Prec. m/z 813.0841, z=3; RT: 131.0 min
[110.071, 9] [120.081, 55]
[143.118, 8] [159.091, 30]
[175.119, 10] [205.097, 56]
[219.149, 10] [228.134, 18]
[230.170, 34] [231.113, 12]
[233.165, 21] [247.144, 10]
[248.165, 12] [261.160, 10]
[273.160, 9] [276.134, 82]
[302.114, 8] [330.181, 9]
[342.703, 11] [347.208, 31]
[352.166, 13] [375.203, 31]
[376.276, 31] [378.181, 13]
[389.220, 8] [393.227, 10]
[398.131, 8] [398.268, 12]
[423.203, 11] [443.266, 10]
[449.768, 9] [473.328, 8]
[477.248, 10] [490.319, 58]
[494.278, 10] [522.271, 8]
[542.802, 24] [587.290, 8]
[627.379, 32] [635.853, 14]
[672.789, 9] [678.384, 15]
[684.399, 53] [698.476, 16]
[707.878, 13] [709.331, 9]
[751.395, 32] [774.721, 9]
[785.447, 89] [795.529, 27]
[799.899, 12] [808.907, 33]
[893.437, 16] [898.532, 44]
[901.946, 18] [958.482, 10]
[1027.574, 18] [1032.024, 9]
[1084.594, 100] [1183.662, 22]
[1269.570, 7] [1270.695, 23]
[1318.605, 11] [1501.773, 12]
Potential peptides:
  FGAVFLWDSGSSVGEITGHNK[TMT6plex] (confidence 0.99)
Chemical formula: C108[13C]4H166N27[15N]O33
Calculated monoisotopic mass: 2436.2277 Da
Mass error: +1.2 ppm
Share of listed intensity explained: 81%
Bonds covered: 18 of 20
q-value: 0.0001
Observed mass: 2436.230 Da
Stretches of unproven order: F1-G2, G10-S11
Marked peaks:
  110.07 imm(H)
  120.08 imm(F)
  159.09 imm(W)
  205.10 b2
  219.15 int(VF-28)
  228.13 int(GAV)
  230.17 cleaved tag
  233.17 int(FL-28)
  247.14 int(VF)
  261.16 int(FL)
  276.13 b3
  302.11 int(WD)
  342.70 y4^2
  347.21 a4
  375.20 b4
  376.28 y1
  393.23 y5^2
  449.77 y6^2
  490.32 y2
  494.28 a5
  522.27 b5
  542.80 y8^2
  627.38 y3
  635.85 y10^2
  684.40 y4
  707.88 y12^2
  751.40 y13^2
  785.45 y5
  799.90 y14-18^2
  808.91 y14^2
  893.44 y15-17^2
  898.53 y6
  901.95 y15^2
  958.48 y16^2
  1027.57 y7
  1032.02 y17^2
  1084.59 y8
  1183.66 y9
  1270.70 y10
  1501.77 y13

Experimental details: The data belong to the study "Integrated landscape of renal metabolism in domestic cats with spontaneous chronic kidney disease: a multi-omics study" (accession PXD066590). Source organism: Felis catus. Sample details: material: kidney medulla. Protease: trypsin. The mass spectrometer was Orbitrap Fusion Lumos.